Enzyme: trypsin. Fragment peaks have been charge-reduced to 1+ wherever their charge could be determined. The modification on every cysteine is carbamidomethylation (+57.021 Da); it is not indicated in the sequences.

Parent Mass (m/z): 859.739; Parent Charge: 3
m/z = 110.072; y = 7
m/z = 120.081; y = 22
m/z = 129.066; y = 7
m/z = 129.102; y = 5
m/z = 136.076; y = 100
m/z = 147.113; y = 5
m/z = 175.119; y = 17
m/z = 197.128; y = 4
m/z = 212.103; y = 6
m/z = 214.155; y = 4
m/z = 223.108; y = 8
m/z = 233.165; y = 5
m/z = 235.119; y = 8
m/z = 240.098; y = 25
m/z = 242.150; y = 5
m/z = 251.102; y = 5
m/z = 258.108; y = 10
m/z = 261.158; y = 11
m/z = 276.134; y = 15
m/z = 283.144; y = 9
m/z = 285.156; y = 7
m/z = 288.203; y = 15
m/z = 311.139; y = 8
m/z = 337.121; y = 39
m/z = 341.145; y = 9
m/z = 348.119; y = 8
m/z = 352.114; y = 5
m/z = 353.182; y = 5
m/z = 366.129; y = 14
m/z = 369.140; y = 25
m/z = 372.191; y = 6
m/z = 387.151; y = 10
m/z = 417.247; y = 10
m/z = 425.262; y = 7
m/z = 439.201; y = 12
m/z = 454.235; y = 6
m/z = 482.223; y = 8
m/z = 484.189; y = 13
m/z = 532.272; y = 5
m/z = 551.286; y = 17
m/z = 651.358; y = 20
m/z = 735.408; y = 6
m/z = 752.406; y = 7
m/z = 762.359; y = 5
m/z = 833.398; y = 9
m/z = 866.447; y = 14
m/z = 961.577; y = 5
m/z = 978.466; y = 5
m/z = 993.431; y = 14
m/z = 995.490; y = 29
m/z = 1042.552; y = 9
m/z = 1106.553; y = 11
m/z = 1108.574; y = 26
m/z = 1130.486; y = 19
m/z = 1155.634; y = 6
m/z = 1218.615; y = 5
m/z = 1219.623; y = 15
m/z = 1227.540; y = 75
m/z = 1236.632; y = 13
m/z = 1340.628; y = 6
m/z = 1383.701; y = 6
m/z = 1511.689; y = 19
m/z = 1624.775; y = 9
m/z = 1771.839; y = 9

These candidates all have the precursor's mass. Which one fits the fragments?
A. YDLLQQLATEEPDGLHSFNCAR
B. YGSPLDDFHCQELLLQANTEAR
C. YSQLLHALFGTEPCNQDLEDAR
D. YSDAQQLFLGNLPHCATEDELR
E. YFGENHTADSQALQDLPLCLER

D, which is YSDAQQLFLGNLPHCATEDELR. Totals of matched b and y ions: 1 for A, 1 for B, 2 for C, 16 for D and 3 for E.

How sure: high, 99%
Assignments:
y1 175.119
y2 288.203
y3 417.247
y4 532.272
y6 762.359
y7 833.398
y8 993.431
y9 1130.486
y10 1227.540
y11 1340.628
y13 1511.689
y14 1624.775
y15 1771.839
y19++ 1106.553
b2 251.102
b3 366.129
b3-H2O 348.119
a2 223.108
int QL-CO 214.155
int LF-CO 233.165
int PH 235.119
int QL 242.150
int LF 261.158
int LGN 285.156
Imm-H 110.072
Imm-F 120.081
Imm-Y 136.076